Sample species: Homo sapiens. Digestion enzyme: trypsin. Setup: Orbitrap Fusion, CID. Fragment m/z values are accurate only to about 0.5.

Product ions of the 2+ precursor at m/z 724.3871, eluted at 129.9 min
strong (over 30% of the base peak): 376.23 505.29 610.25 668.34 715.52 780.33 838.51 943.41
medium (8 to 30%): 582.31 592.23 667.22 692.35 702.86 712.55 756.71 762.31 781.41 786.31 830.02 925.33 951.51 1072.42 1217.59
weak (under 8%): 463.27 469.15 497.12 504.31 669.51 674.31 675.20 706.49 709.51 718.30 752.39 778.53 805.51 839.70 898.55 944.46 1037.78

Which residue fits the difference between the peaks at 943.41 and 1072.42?
With a residue mass of 129.04, glutamate (E) matches the gap of 129.01.

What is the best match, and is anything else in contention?
FSDFLGLYEK[+229.1629] (confidence 0.99)

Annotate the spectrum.
376.23 is y1; 505.29 is y2; 668.34 is y3; 781.41 is y4; 838.51 is y5; 951.51 is y6; 497.12 is b4; 610.25 is b5; 667.22 is b6; 780.33 is b7; 943.41 is b8; 1072.42 is b9; 592.23 is b5-H2O; 762.31 is b7-H2O; 925.33 is b8-H2O; 469.15 is a4; 582.31 is a5; 752.39 is a7; 715.52 is precursor-H2O²⁺; 669.51 is y3+i; 839.70 is y5+i; 944.46 is b8+i

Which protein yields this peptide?
Sorting nexin-1 (SNX1, Q13596), residues 187 to 196.